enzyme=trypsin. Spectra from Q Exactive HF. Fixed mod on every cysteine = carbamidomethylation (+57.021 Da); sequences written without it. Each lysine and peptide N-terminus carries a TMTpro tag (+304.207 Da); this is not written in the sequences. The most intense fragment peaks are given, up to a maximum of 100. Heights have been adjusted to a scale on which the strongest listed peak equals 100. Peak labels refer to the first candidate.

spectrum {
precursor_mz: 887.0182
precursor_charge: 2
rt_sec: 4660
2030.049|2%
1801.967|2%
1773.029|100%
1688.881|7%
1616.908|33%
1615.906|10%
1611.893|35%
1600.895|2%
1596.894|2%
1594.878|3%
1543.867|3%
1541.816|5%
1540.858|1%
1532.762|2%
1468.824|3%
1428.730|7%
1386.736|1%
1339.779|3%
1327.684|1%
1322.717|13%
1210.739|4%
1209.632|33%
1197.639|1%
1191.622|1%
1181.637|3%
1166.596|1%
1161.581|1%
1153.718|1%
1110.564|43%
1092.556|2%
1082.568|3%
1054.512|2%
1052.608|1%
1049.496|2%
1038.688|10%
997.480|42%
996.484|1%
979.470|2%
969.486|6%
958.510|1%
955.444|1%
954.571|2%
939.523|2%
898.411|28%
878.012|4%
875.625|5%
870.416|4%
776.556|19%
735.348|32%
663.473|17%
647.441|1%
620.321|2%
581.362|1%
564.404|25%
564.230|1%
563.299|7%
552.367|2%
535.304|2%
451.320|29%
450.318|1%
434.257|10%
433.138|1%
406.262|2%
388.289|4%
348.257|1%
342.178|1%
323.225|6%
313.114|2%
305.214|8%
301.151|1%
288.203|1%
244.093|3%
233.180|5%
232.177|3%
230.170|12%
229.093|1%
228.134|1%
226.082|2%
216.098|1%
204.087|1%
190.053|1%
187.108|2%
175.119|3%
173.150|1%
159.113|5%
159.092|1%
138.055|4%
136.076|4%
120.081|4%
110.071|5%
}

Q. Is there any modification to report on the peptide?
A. No reportable modification.

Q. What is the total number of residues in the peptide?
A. Length: 10 residues.

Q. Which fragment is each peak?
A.
m/z 136.076: imm(Y)
m/z 305.214: intact tag
m/z 406.262: a1
m/z 434.257: b1
m/z 451.320: y1
m/z 535.304: a2
m/z 563.299: b2
m/z 564.404: y2
m/z 620.321: b3
m/z 663.473: y3
m/z 735.348: b4
m/z 776.556: y4
m/z 870.416: a5
m/z 875.625: y5
m/z 878.012: parent-H2O++
m/z 898.411: b5
m/z 969.486: a6
m/z 979.470: b6-H2O
m/z 997.480: b6
m/z 1038.688: y6
m/z 1082.568: a7
m/z 1092.556: b7-H2O
m/z 1110.564: b7
m/z 1153.718: y7
m/z 1181.637: a8
m/z 1191.622: b8-H2O
m/z 1209.632: b8
m/z 1210.739: y8
m/z 1322.717: b9
m/z 1339.779: y9
m/z 1773.029: parent

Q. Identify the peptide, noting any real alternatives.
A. EEGDYVLVLK
P(correct): 99%

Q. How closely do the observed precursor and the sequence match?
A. The calculated m/z comes out at 887.0181, for an error of +0.1 ppm.

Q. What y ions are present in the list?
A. y1, y2, y3, y4, y5, y6, y7, y8 and y9.

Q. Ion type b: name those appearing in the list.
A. b1, b2, b3, b4, b5, b6, b7, b8 and b9.

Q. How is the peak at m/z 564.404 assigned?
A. At m/z 564.404 the ion is y2, which denotes the last 2 residues (LK), charge 1+.